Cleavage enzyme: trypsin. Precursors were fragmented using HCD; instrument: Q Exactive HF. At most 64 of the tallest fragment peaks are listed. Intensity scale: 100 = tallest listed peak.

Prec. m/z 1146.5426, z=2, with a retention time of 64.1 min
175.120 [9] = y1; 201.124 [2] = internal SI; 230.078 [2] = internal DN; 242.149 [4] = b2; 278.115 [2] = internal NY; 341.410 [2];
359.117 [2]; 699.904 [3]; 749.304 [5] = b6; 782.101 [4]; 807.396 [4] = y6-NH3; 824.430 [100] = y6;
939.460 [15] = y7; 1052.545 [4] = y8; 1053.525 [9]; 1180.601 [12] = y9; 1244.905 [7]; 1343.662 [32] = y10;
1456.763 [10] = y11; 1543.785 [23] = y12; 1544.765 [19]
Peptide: LQDDNYSIYQIDPYFLER
Estimated confidence: firm, 99%
Alternative assignments: none in contention
Modified residues: none
Calculated mass: 2291.0746 Da
Error: -1.7 ppm
Explained intensity: 83%
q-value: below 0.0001
Order not fixed by the main ion series: L1-Q2, D3-Y6, P13-E17